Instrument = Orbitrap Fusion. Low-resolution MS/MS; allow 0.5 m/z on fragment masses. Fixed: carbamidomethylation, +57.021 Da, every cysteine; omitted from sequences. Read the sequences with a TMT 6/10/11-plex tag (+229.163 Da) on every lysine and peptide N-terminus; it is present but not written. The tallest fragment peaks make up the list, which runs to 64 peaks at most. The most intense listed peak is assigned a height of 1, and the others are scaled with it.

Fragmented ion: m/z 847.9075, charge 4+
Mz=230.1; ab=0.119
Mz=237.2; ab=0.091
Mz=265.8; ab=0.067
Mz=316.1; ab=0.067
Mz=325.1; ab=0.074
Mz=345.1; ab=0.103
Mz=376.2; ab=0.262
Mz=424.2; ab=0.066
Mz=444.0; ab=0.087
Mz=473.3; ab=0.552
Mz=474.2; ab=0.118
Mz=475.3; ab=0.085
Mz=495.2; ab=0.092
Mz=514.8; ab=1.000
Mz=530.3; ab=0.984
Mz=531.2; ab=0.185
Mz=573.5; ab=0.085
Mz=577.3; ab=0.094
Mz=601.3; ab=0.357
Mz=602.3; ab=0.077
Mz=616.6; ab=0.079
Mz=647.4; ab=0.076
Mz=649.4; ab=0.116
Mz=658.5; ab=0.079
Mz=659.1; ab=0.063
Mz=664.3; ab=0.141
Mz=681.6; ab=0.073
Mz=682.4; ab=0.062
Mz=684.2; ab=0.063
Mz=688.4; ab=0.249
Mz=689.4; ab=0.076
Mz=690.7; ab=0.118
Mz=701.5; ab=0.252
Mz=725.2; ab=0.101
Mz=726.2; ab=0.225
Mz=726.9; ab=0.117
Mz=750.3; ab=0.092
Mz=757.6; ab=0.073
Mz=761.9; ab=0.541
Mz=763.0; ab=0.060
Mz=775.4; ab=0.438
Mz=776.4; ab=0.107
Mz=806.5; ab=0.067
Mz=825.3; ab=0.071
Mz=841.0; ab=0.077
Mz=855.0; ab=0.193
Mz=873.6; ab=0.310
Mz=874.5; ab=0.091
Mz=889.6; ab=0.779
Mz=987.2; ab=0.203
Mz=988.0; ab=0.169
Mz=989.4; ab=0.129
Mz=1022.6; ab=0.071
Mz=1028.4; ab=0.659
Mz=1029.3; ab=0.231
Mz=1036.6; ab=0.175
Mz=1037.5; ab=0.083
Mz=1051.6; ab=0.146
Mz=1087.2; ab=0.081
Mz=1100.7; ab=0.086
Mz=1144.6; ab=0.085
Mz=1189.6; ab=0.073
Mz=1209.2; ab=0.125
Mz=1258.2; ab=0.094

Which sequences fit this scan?
#1 DAPERDDPPASAAWS[+79.9663]PVQAEDVSSAGPK - almost certain

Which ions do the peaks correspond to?
376.2: y1 | 473.3: y2 | 237.2: y2 2+ | 530.3: y3 | 265.8: y3 2+ | 601.3: y4 | 688.4: y5 | 775.4: y6 | 874.5: y7 | 989.4: y8 | 1189.6: y10 | 841.0: y14 2+ | 345.1: b1 | 1028.4: b7 | 514.8: b7 2+ | 647.4: b10 2+ | 690.7: b11 2+ | 726.2: b12 2+ | 761.9: b13 2+ | 855.0: b14 2+ | 1036.6: b17 2+ | 1100.7: b18 2+ | 1258.2: b21 2+ | 889.6: b15-H3PO4 2+ | 1051.6: b18-H3PO4 2+ | 1087.2: b19-H3PO4 2+ | 1209.2: b21-H3PO4 2+ | 495.2: b3-H2O or y8 2+ | 987.2: b16 2+ or b17-H3PO4 2+ | 474.2: y2 isotope | 531.2: y3 isotope | 602.3: y4 isotope | 689.4: y5 isotope | 776.4: y6 isotope | 1029.3: b7 isotope

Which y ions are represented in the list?
y1, y2, y3, y4, y5, y6, y7, y8, y10 and y14.

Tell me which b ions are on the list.
b1, b7, b10, b11, b12, b13, b14, b17, b18 and b21.

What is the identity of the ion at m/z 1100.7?
What appears at m/z 1100.7 is b18 2+, namely the first 18 residues (DAPERDDPPASAAWSPVQ), charge 2+.